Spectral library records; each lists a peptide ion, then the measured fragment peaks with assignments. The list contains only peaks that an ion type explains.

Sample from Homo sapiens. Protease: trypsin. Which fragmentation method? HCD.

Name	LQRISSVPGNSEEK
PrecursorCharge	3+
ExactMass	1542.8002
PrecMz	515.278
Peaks
{127.0874, 0.030} (PG-CO internal),
{129.1032, 0.141} (y1-H2O),
{130.0876, 0.073} (y1-NH3),
{147.1140, 0.078} (y1),
{155.0826, 0.081} (PG internal),
{173.1297, 0.016} (IS-CO internal),
{201.1253, 0.029} (IS internal),
{217.0836, 0.013} (SE internal),
{225.1251, 0.018} (b2-NH3),
{242.1513, 0.039} (b2),
{258.1464, 0.185} (y2-H2O),
{269.1258, 0.144} (PGN internal),
{276.1570, 0.121} (y2),
{285.1689, 0.032} (QR internal),
{356.1593, 0.044} (PGNS internal),
{380.6801, 0.301} (y7²⁺),
{381.2298, 0.037} (b3-NH3),
{387.1904, 0.042} (y3-H2O),
{398.2542, 0.130} (b3),
{405.2046, 0.015} (y3),
{483.3465, 0.032} (a4),
{485.2028, 0.120} (PGNSE internal),
{485.2855, 0.037} (QRIS internal),
{492.2323, 0.060} (y4),
{511.3368, 0.031} (b4),
{589.2504, 0.029} (y5-NH3),
{598.3727, 0.043} (b5),
{606.2780, 0.084} (y5),
{614.2457, 0.089} (PGNSEE internal),
{657.4066, 0.131} (a6),
{663.2989, 0.464} (y6),
{667.3931, 0.439} (b6-H2O),
{685.4035, 0.445} (b6),
{742.3434, 0.064} (y7-H2O),
{756.4780, 0.473} (a7),
{760.3523, 1.000} (y7),
{766.4640, 0.049} (b7-H2O),
{784.4722, 0.347} (b7)
END
Reliability: confident, 99%

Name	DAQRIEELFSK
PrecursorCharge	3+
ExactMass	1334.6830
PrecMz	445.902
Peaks
{101.0713, 0.151} (imm. Q),
{102.0555, 0.227} (imm. E),
{112.0872, 0.031} (imm. R-NH3),
{120.0810, 0.586} (imm. F),
{129.1023, 0.505} (y1-H2O),
{130.0864, 0.216} (y1-NH3),
{147.1128, 0.425} (y1),
{159.0767, 1.000} (a2),
{187.0723, 0.262} (b2),
{215.1384, 0.145} (IE-CO internal),
{216.1342, 0.138} (y2-H2O),
{234.1447, 0.566} (y2),
{236.1185, 0.053} (b4²⁺),
{243.1340, 0.054} (IE internal),
{363.2000, 0.025} (y3-H2O),
{381.2133, 0.342} (y3),
{471.2294, 0.154} (b4),
{494.3008, 0.154} (y4),
{511.2865, 0.154} (y8²⁺),
{527.2960, 0.063} (QRIE internal),
{566.3068, 0.121} (b5-H2O),
{566.8065, 0.184} (y9-NH3²⁺),
{575.3169, 0.306} (y9²⁺),
{584.3179, 0.057} (b5),
{605.3292, 0.073} (y5-H2O),
{610.8349, 0.070} (y10²⁺),
{611.3317, 0.071} (y10²⁺ isotope),
{623.3417, 0.191} (y5),
{713.3576, 0.030} (b6),
{734.3713, 0.032} (y6-H2O),
{752.3840, 0.120} (y6),
{842.3984, 0.083} (b7)
END
Reliability: confident, 99%

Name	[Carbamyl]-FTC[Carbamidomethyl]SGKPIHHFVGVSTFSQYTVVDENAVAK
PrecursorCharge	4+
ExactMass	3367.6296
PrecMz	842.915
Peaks
{101.0714, 0.192} (imm. Q),
{110.0718, 0.133} (imm. H),
{120.0810, 1.000} (imm. F),
{129.1026, 0.143} (y1-H2O),
{130.0869, 0.043} (y1-NH3),
{136.0758, 0.999} (imm. Y),
{147.1130, 0.121} (y1),
{163.0865, 0.150} (a1),
{191.0811, 0.139} (b1),
{201.1234, 0.142} (y2-NH3),
{216.0983, 0.194} (SQ internal),
{218.1500, 0.254} (y2),
{249.1225, 0.051} (TF internal),
{264.1334, 0.045} (a2),
{292.1296, 0.051} (b2),
{317.2190, 0.170} (y3),
{359.1221, 0.062} (DEN internal),
{388.2546, 0.068} (y4),
{430.1576, 0.195} (DENA internal),
{502.2980, 0.061} (y5),
{604.7846, 0.050} (b10²⁺),
{613.3346, 0.041} (y6-H2O),
{631.3382, 0.193} (y6),
{659.8322, 0.035} (y12-H2O²⁺),
{678.3250, 0.132} (b11²⁺),
{727.8500, 0.198} (b12²⁺),
{731.4009, 0.037} (PIHHFV internal),
{746.3676, 0.623} (y7),
{756.3633, 0.187} (b13²⁺),
{797.3849, 0.056} (b14-NH3²⁺),
{805.8977, 0.300} (b14²⁺),
{809.0538, 0.043} (b21³⁺),
{828.4138, 0.069} (y8-NH3),
{840.4069, 0.148} (b15-H2O²⁺),
{845.4365, 0.995} (y8),
{849.4125, 0.158} (b15²⁺),
{890.9355, 0.430} (b16-H2O²⁺),
{899.9461, 0.250} (b16²⁺),
{944.5016, 0.448} (y9),
{964.4605, 0.151} (b17-H2O²⁺),
{964.9711, 0.204} (b17-NH3²⁺),
{973.4793, 0.226} (b17²⁺),
{1007.9946, 0.217} (b18-H2O²⁺),
{1008.4844, 0.296} (b18-NH3²⁺),
{1016.9830, 0.255} (b18²⁺),
{1045.5570, 0.509} (y10),
{1071.4998, 0.117} (b9),
{1072.5074, 0.210} (b19-NH3²⁺),
{1081.0134, 0.255} (b19²⁺),
{1208.6064, 0.222} (y11)
END
Reliability: confident, 99%

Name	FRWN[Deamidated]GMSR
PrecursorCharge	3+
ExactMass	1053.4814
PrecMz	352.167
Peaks
{104.0532, 0.262} (imm. M),
{112.0872, 0.084} (imm. R-NH3),
{120.0810, 1.000} (imm. F),
{157.1097, 0.032} (y1-H2O),
{158.0925, 0.086} (y1-NH3),
{159.0917, 0.302} (imm. W),
{175.1190, 0.248} (y1),
{197.0999, 0.026} (y3²⁺),
{244.1393, 0.036} (y2-H2O),
{245.1250, 0.184} (y2-NH3),
{262.1508, 0.719} (y2),
{287.1501, 0.493} (b2-NH3),
{304.1768, 0.298} (b2),
{343.1884, 0.060} (RW internal),
{375.1813, 0.021} (y3-H2O),
{393.1914, 0.240} (y3),
{432.2032, 0.026} (y4-H2O),
{433.1864, 0.030} (y4-NH3),
{445.2083, 0.050} (y7-H2O²⁺),
{445.7036, 0.045} (y7-NH3²⁺),
{450.2128, 0.570} (y4),
{454.2134, 0.205} (y7²⁺),
{458.2146, 0.136} (RWN[Deamidated] internal),
{462.2625, 0.029} (a3),
{490.2566, 0.037} (b3),
{515.2363, 0.022} (RWN[Deamidated]G internal),
{548.2131, 0.034} (y5-NH3),
{565.2394, 0.159} (y5),
{605.2836, 0.052} (b4),
{634.3085, 0.052} (a5),
{662.3038, 0.126} (b5)
END
Reliability: confident, 99%